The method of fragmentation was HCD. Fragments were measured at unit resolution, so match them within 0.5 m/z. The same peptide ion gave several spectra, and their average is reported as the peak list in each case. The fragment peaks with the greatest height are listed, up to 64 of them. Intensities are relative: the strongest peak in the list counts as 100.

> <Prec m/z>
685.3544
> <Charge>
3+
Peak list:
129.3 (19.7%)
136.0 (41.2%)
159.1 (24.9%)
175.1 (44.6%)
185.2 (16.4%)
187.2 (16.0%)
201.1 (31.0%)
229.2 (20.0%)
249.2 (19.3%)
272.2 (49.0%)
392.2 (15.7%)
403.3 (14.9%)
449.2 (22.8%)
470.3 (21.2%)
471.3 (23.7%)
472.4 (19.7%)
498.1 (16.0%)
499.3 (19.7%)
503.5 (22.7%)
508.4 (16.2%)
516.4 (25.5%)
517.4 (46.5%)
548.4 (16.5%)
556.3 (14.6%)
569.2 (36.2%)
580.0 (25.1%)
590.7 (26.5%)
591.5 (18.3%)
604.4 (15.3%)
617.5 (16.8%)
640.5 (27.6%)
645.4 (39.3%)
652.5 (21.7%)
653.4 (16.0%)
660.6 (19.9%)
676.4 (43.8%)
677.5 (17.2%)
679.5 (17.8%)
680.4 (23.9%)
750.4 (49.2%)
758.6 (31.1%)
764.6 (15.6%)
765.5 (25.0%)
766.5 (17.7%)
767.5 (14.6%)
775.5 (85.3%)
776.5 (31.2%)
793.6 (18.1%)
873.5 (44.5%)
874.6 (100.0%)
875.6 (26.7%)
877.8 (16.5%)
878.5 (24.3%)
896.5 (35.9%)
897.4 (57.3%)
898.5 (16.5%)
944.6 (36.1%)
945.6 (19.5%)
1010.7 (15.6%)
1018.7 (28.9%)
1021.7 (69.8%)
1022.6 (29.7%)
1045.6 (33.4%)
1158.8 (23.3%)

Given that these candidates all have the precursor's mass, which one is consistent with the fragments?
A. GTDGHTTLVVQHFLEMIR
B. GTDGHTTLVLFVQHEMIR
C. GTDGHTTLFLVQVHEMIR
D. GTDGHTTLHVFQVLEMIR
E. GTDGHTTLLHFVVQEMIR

E - GTDGHTTLLHFVVQEMIR. Compare the matched b and y ions: 7 for A, 7 for B, 6 for C, 6 for D and 17 for E.

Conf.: 0.99
Annotation: 175.1 [y1]; 548.4 [y4]; 676.4 [y5]; 775.5 [y6]; 874.6 [y7]; 1021.7 [y8]; 1158.8 [y9]; 580.0 [y9^2]; 159.1 [b2]; 569.2 [b6]; 392.2 [b8^2]; 896.5 [b9]; 517.4 [b10^2]; 640.5 [b12^2]; 765.5 [b8-18]; 878.5 [b9-18]; 508.4 [b10-18^2]; 679.5 [prec-18^3]; 677.5 [y5 M+1]; 776.5 [y6 M+1]; 875.6 [y7 M+1]; 1022.6 [y8 M+1]